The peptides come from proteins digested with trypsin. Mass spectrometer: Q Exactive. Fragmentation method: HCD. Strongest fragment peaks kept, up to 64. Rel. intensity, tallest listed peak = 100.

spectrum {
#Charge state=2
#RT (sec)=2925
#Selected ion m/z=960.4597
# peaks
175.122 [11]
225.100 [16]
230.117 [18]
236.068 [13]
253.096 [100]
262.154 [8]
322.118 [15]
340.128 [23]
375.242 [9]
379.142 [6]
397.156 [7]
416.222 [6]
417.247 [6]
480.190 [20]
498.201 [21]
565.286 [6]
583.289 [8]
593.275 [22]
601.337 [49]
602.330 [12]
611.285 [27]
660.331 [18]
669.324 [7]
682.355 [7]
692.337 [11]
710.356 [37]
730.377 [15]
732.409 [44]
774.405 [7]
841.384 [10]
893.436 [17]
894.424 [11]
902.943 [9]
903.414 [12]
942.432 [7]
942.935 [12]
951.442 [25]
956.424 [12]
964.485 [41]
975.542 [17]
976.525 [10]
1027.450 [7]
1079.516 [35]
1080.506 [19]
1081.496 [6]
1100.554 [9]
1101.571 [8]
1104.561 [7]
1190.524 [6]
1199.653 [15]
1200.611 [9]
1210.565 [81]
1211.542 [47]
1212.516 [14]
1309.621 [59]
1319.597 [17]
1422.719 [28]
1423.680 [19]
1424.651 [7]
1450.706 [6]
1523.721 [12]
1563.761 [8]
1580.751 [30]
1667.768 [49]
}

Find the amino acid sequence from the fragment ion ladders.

The precursor at m/z 960.4597, charge 2+, has a neutral mass of 1918.905 Da.

y series read C-terminus first; origin at water plus a proton (19.018):
y1 175.122: +156.104 = R
y2 262.154: +87.032 = S
y3 375.242: +113.088 = L/I
y5 601.337: +226.095 = possibly E + P
y6 730.377: +129.040 = E
y7 893.436: +163.059 = Y
y8 964.485: +71.049 = A
y9 1079.516: +115.031 = D
y10 1210.565: +131.049 = M
y11 1309.621: +99.056 = V
y12 1422.719: +113.098 = L/I
MH+ exceeds the last y ion by 497.19, corresponding to a stretch of undetermined residues

b ladder (N-terminus first), start = proton (1.007):
b2 253.096: +252.089 = possibly D + H
b3 340.128: +87.032 = S
b4 397.156: +57.028 = G
b5 498.201: +101.045 = T
b6 611.285: +113.084 = L/I
b7 710.356: +99.071 = V
b8 841.384: +131.028 = M
b9 956.424: +115.040 = D
b10 1027.450: +71.026 = A
b11 1190.524: +163.074 = Y

Combined: {252.089}SGTLVMDAYE{226.095}LSR. These steps give only the mass of each gap. I and L are not distinguished.

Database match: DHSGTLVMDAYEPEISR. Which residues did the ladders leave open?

252.089 = DH (calculated 252.086)
226.095 = PE (calculated 226.095)
Peptide mass: 1918.873 Da (calculated).

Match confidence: near certain, 99%
Labelled peaks: 175.12 = y1, 225.10 = a2, 253.10 = b2, 262.15 = y2, 322.12 = b3-H2O, 340.13 = b3, 375.24 = y3, 379.14 = b4-H2O, 397.16 = b4, 480.19 = b5-H2O, 498.20 = b5, 583.29 = a6, 593.28 = b6-H2O, 601.34 = y5, 611.29 = b6, 682.36 = a7, 692.34 = b7-H2O, 710.36 = b7, 730.38 = y6, 841.38 = b8, 893.44 = y7, 894.42 = y16-NH3(2+), 902.94 = y16(2+), 951.44 = parent-H2O(2+), 956.42 = b9, 964.49 = y8, 1027.45 = b10, 1079.52 = y9, 1190.52 = b11, 1210.57 = y10, 1309.62 = y11, 1319.60 = b12, 1422.72 = y12, 1563.76 = y14-NH3, 1580.75 = y14